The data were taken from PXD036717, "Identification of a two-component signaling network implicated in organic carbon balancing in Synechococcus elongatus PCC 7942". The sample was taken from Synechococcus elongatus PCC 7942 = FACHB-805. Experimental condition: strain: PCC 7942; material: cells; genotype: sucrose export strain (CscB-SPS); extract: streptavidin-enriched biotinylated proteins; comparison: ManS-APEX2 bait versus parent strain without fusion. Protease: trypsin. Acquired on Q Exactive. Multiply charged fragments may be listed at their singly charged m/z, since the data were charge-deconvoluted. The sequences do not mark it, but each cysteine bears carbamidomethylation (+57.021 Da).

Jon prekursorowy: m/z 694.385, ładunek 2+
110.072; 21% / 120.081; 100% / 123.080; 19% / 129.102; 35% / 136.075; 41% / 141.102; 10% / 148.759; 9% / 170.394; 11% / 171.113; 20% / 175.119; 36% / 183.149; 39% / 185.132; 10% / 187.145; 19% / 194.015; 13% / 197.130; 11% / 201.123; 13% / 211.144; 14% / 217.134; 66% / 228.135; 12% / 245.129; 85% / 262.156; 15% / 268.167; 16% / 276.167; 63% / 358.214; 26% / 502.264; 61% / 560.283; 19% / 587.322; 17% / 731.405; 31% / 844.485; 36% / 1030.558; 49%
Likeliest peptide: FPLGELTKPETR
P(correct): 99%
Not ruled out: none close
Modifications: none
Molecular formula: C63H102N16O19
Calculated mass: 1386.7507 Da
Explained intensity: 70%
Cleavages seen: 7 of 11
Protein: tRNA-specific 2-thiouridylase MnmA (mnmA, Q31N30)
Organism: Synechococcus elongatus
Neutral mass: 1386.755 Da
Peak annotations: 120.081 = imm F | 245.129 = b2 | 217.134 = a2 | 276.167 = y2 | 502.264 = y4 | 1030.558 = y9 | 183.149 = int PL-CO | 844.485 = y7 | 175.119 = y1 | 731.405 = y6 | 358.214 = b3 | 171.113 = int LG | 268.167 = int PLG | 211.144 = int PL